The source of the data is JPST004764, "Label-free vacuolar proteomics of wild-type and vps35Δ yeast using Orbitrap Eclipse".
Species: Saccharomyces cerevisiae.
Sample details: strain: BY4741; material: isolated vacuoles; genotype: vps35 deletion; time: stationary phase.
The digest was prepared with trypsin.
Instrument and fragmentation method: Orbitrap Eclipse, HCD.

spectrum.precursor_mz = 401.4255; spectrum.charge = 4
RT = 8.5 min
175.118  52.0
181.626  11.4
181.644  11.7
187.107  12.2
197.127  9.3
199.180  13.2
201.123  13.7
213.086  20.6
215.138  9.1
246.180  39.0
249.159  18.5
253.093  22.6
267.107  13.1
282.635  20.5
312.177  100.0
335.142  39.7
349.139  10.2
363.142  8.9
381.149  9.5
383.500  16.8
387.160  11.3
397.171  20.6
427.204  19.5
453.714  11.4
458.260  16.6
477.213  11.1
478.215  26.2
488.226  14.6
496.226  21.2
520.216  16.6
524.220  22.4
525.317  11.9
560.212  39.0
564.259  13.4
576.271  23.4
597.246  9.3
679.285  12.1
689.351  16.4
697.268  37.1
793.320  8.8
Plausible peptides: {"(+42.01)-MDRDHINDHDHR": "secure, 99%"}
PTMs: acetylation on the N-terminus; Formula: C63H95N25O23S; Calculated monoisotopic mass: 1601.6753 Da; Error: -1.5 ppm; Cleavages seen: 9 of 11; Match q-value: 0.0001; Protein's organism: Saccharomyces cerevisiae; Neutral mass: 1601.673 Da; Order taken from the database: D2-D4
Peak assignments:
175.118  52.0 <y1>
181.626  11.4 <n/a>
181.644  11.7 <n/a>
187.107  12.2 <n/a>
197.127  9.3 <n/a>
199.180  13.2 <n/a>
201.123  13.7 <n/a>
213.086  20.6 <n/a>
215.138  9.1 <n/a>
246.180  39.0 <n/a>
249.159  18.5 <n/a>
253.093  22.6 <int DH>
267.107  13.1 <n/a>
282.635  20.5 <y4++>
312.177  100.0 <y2>
335.142  39.7 <n/a>
349.139  10.2 <b5++>
363.142  8.9 <n/a>
381.149  9.5 <n/a>
383.500  16.8 <n/a>
387.160  11.3 <int DRD>
397.171  20.6 <y6++>
427.204  19.5 <y3>
453.714  11.4 <y7++>
458.260  16.6 <n/a>
477.213  11.1 <y11+++>
478.215  26.2 <n/a>
488.226  14.6 <n/a>
496.226  21.2 <n/a>
520.216  16.6 <b8++>
524.220  22.4 <int DRDH>
525.317  11.9 <n/a>
560.212  39.0 <b4>
564.259  13.4 <y4>
576.271  23.4 <n/a>
597.246  9.3 <n/a>
679.285  12.1 <y5>
689.351  16.4 <n/a>
697.268  37.1 <b5>
793.320  8.8 <n/a>